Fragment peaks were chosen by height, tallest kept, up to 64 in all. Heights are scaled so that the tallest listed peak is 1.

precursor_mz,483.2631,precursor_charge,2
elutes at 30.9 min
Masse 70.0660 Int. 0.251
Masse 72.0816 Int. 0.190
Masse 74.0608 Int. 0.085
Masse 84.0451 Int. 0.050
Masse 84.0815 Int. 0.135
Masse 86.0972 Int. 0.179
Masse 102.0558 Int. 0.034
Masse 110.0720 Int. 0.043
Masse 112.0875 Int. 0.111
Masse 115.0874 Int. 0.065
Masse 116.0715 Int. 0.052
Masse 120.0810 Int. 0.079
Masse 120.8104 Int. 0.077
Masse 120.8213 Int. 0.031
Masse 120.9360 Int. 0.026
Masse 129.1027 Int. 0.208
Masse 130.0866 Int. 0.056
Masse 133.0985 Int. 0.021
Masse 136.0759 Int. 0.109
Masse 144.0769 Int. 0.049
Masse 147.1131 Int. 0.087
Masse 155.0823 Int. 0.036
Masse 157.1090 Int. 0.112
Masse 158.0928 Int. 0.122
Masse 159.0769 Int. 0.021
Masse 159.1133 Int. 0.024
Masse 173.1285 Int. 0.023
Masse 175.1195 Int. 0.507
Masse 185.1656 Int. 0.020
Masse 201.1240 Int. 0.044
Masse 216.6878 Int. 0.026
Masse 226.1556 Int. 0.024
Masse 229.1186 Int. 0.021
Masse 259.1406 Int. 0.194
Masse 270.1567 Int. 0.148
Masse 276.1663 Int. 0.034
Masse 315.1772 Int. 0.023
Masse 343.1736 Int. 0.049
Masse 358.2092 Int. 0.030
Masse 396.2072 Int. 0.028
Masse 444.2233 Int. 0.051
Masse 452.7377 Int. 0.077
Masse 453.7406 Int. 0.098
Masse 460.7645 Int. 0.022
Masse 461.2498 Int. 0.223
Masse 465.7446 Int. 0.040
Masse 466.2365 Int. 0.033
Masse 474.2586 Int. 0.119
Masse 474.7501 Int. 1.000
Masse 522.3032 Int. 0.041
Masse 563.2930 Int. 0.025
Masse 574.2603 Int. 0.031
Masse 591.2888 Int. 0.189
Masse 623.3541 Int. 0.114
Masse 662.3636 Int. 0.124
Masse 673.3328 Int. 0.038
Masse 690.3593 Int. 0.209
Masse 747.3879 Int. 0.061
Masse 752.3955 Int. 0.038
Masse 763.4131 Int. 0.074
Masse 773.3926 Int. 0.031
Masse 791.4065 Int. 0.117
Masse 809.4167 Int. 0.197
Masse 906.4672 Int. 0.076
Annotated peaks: 175.1195 [y1], 276.1663 [y2], 522.3032 [y4], 623.3541 [y5], 752.3955 [y6], 809.4167 [y7], 343.1736 [b3], 444.2233 [b4], 591.2888 [b5], 690.3593 [b6], 791.4065 [b7], 396.2072 [b7(2+)], 157.1090 [y1-H2O], 158.0928 [y1-NH3], 259.1406 [y2-NH3], 358.2092 [y3-NH3], 574.2603 [b5-NH3], 673.3328 [b6-NH3], 773.3926 [b7-H2O], 315.1772 [a3], 563.2930 [a5], 662.3636 [a6], 763.4131 [a7], 474.2586 [precursor-H2O(2+)], 474.7501 [precursor-NH3(2+)], 173.1285 [int. VT-CO], 201.1240 [int. VT], 72.0816 [immonium V], 74.0608 [immonium T], 84.0451 [immonium E-H2O], 102.0558 [immonium E], 112.0875 [immonium R-NH3], 120.0810 [immonium F]
Matches:
#1 RGETFVTR: very strong, 99%
Modifications: none; Elemental formula: C41H68N14O13; Calculated monoisotopic mass: 964.5090 Da; Mass error: +2.7 ppm; Explained intensity: 64%; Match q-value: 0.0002; From protein: GDP-mannose 4,6-dehydratase (gmd, D8E0A1); Residues: 189-196; Observed mass: 964.512 Da; Residues the ladder does not order: none

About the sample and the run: The biological material was derived from Segatella baroniae B14. The sample: strain: B14; material: cells; medium: M2-B. The proteins were cleaved with trypsin. Fragmentation: HCD; instrument: Q Exactive HF.